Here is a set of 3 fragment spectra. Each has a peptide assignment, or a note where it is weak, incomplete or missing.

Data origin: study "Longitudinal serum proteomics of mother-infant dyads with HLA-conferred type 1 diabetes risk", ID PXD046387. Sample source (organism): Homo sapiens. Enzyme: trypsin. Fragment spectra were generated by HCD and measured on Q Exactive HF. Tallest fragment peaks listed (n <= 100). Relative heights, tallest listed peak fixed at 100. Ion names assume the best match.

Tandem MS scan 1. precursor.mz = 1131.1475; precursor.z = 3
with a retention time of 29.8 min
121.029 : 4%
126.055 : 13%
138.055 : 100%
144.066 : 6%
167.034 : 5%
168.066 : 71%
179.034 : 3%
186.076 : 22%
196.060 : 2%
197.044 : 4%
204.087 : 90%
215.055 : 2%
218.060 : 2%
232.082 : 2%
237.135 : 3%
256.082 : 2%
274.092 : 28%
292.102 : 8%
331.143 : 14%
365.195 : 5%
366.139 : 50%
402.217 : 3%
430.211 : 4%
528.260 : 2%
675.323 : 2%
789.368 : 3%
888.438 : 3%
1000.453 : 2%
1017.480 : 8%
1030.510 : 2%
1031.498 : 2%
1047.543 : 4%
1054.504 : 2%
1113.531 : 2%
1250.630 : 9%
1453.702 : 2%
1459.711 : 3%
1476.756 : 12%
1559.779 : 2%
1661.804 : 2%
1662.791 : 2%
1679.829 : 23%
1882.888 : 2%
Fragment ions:
y9	1047.54
b2 +C[+57.0215]G	218.06
b3 +L	331.14
b4 +V	430.21
y9-NH3	1030.51
a4	402.22
ox HexNAc fragment	138.06
ox HexNAc fragment	144.07
ox HexNAc-2H2O	168.07
ox HexNAc-H2O	186.08
ox HexNAc	204.09
ox NeuAc-H2O	274.09
ox NeuAc	292.10
ox HexHexNAc	366.14
Y0	1476.76
Y1	1679.83
Y2	1882.89
Putative peptide: C[+57.0215]GLVPVLAENYN[+1913.6770]K via the M+1 peak
Certainty: 0.90
Lower-ranked matches: n/a

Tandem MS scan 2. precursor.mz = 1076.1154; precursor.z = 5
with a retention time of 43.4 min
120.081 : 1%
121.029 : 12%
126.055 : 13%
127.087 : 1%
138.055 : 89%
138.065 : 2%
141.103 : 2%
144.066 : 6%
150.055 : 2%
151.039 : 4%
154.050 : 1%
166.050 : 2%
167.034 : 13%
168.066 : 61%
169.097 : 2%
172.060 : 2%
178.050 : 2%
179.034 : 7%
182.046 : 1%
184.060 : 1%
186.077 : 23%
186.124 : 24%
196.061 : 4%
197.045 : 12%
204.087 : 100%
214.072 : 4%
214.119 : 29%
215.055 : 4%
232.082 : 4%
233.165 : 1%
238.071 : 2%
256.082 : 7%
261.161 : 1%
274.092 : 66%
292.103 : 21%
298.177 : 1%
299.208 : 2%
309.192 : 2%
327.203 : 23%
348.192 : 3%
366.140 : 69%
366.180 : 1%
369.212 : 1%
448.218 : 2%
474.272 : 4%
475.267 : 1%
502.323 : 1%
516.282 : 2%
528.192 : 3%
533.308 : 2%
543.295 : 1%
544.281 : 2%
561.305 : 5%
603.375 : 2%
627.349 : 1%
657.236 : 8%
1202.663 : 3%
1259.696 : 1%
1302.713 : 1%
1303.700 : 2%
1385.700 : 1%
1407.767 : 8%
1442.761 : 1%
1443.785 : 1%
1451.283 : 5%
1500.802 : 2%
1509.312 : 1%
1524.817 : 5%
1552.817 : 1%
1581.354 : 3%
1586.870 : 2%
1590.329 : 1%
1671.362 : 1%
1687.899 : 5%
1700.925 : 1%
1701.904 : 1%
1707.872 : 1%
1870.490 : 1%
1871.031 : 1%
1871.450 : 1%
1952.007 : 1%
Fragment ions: none made
Putative peptide: unidentified

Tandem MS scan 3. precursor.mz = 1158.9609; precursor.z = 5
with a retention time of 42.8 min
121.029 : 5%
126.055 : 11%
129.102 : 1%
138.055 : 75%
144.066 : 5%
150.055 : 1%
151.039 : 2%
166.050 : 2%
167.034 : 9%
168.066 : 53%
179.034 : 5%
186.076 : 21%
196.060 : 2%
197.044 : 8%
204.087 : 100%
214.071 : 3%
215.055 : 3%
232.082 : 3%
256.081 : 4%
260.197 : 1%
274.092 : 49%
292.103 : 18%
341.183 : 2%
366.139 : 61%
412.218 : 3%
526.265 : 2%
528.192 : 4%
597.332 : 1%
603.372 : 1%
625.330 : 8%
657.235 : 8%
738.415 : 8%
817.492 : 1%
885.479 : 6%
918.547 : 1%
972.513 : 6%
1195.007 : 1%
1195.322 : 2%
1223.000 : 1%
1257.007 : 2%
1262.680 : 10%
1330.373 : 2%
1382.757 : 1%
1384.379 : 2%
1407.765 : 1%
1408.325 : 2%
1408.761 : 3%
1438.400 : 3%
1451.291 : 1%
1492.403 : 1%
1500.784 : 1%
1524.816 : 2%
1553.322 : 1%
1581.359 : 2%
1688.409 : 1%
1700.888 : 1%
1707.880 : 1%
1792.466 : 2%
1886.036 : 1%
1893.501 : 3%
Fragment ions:
y2 +LK	260.20
y5 +TEI	603.37
y7 +TL	817.49
y8 +T	918.55
b4	412.22
b5 +N	526.27
b6 +V	625.33
b7 +I	738.42
b8 +F	885.48
b9 +S	972.51
b13	1382.76
y1-H2O	129.10
a6	597.33
ox HexNAc fragment	138.06
ox HexNAc fragment	144.07
ox HexNAc-2H2O	168.07
ox HexNAc-H2O	186.08
ox HexNAc	204.09
ox NeuAc-H2O	274.09
ox NeuAc	292.10
ox HexHexNAc	366.14
ox Hex2HexNAc	528.19
ox HexHexNAcNeuAc	657.24
Y0^3	1195.01
Y1^3	1262.68
Y2^3	1330.37
Y3^3	1384.38
Y4^3	1438.40
Y1^2	1893.50
internal-PDK	341.18
Putative peptide: APDKNVIFSPLSISTALAFLSLGAHNTTLTEILK, glycosylated (about 2206 Da of glycan, composition uncertain), taking the precursor as the M+2 isotope peak
Certainty: 0.90
Lower-ranked matches: n/a